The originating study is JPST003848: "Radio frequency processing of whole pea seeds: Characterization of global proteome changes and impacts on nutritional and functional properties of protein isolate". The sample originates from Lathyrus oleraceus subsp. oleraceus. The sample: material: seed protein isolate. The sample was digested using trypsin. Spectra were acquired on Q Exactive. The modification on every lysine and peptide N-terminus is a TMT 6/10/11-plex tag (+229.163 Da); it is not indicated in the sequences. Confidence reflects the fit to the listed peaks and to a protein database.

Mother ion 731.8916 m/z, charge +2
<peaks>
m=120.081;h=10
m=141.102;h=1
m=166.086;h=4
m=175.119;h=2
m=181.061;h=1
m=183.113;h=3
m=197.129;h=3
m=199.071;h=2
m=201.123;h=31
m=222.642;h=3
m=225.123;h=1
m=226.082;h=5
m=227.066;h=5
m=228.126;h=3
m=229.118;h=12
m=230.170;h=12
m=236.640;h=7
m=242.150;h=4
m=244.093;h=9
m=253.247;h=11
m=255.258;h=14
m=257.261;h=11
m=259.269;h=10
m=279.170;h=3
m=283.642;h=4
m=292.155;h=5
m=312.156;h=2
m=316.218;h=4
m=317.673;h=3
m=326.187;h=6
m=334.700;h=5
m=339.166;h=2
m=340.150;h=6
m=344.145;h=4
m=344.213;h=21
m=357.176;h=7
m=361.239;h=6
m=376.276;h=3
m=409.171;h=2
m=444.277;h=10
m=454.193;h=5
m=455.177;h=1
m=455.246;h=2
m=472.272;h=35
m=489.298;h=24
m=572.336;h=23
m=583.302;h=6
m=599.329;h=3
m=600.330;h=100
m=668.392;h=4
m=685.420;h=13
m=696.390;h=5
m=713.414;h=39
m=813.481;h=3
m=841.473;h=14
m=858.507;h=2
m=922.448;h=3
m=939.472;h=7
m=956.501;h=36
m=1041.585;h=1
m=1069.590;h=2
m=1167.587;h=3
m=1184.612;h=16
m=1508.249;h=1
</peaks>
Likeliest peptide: NQQLQDLDLF
Confidence in the match: 0.50
Runners-up: NQQLQDLDIF (prob. 0.50)
Assigned peaks, assuming the first: 600.330 = b3, 713.414 = b4, 956.501 = b6, 472.272 = b2, 201.123 = int(DL-CO), 572.336 = a3, 344.213 = b1, 1184.612 = b8, 841.473 = b5, 685.420 = a4, 230.170 = whole tag, 229.118 = int(DL), 120.081 = immonium F, 444.277 = a2, 244.093 = int(QD), 939.472 = b6-NH3, 357.176 = int(LQD), 583.302 = b3-NH3, 696.390 = b4-NH3, 166.086 = y1, 344.145 = int(DLD), 242.150 = int(QL), 316.218 = a1, 813.481 = a5, 1167.587 = b8-NH3, 279.170 = y2, 455.246 = b2-NH3, 1069.590 = b7, 1041.585 = a7